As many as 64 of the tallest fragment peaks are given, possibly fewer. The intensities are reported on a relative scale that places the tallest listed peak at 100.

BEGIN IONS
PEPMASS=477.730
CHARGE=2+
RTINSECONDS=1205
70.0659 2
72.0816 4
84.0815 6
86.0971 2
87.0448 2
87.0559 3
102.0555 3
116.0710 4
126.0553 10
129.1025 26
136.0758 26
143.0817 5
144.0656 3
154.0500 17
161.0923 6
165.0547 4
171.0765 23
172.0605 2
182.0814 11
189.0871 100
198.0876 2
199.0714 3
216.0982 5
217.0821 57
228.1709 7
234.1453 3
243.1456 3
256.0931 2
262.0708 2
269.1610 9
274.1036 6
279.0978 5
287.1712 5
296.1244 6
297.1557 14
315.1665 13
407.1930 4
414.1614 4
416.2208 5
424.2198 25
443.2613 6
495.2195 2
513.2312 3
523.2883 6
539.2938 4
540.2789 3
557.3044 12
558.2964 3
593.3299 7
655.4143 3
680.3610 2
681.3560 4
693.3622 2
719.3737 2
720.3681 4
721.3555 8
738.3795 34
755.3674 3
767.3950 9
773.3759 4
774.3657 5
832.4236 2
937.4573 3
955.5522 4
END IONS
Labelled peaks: y1 +Y at 182.0814 | y2 +N at 296.1244 | y3 +K at 424.2198 | y4 +V at 523.2883 | y6 +GT at 681.3560 | y7 +G at 738.3795 | b2 +SE at 217.0821 | b3 +G at 274.1036 | b8 at 773.3759 | y2-17 at 279.0978 | y3-17 at 407.1930 | y7-18 at 720.3681 | y7-17 at 721.3555 | b2-18 at 199.0714 | b3-18 at 256.0931 | b5-18 at 414.1614 | b6-18 at 513.2312 | b8-18 at 755.3674 | a2 at 189.0871 | internal-GGT-18 at 198.0876 | internal-GGT at 216.0982 | internal-VK at 228.1709 | internal-KN at 243.1456 | internal-GGTV at 315.1665 | internal-TVKN at 443.2613 | immonium V at 72.0816 | immonium K-17 at 84.0815 | immonium N at 87.0559 | immonium E at 102.0555 | immonium Y at 136.0758
Best hit: SEGGTVKNY
Probability correct: 0.99
Alternatives: none
Modifications: none; Calculated mass: 953.4454 Da; Bonds covered: 6 of 8; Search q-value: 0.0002; Measured neutral mass: 953.445 Da

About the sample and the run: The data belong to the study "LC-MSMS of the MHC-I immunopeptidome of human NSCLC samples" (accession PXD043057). Organism of origin: Homo sapiens. Frozen tumor tissue homogenized in CHAPS lysis buffer; MHC I complexes immunoprecipitated with W6/32 antibody beads, acid-eluted, peptides desalted on C18 stage tips; label-free nanoLC-MS/MS (C18, positive mode) on Q Exactive HF or Orbitrap Exploris 480. Sample details: material: lung tumor tissue; clinical group: non-small cell lung carcinoma; extract: MHC class I immunoprecipitation (W6/32), eluted peptides. Prep note: protease digestion skipped.